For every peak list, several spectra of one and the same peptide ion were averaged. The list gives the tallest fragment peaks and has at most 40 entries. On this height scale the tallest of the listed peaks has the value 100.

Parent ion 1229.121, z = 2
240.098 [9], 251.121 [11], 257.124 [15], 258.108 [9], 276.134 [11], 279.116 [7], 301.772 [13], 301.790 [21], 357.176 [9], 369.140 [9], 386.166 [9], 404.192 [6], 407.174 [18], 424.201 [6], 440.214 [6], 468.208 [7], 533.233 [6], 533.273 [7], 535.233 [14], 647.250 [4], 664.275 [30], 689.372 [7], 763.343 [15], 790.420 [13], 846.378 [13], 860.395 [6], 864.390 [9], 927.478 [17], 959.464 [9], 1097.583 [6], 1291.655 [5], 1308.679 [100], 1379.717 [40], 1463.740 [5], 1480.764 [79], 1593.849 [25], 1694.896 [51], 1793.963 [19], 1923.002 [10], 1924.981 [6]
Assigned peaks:
1308.679: y12
1480.764: y14
1694.896: y16
1379.717: y13
664.275: b5
1593.849: y15
1793.963: y17
407.174: b3
927.478: y8
257.124: internal QQ
763.343: b6
535.233: b4
846.378: b7-H2O
790.420: y7
276.134: y2-H2O
251.121: a2
1923.002: y18
864.390: b7
258.108: internal QE
386.166: internal QQE
959.464: b8-H2O
240.098: internal QE-H2O
357.176: internal QEV
533.273: y5
279.116: b2
689.372: y6
533.233: internal FQQE
1097.583: y10
404.192: internal FQQ
1924.981: b17
1291.655: y12-NH3
1463.740: y14-NH3
647.250: b5-NH3
Top hit: MFQQEVTITAPNGLHTRPAAQF
Assignment confidence: 0.99
Competing matches: none in contention
Calculated monoisotopic mass: 2456.2271 Da
Share of listed intensity explained: 90%
Cleavages seen: 14 of 21
Species: Escherichia coli
Order not shown by the fragments: M1-F2, P11-N12, G13-L14, P18-F22

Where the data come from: This sample is of Escherichia coli origin. Fragmentation = HCD.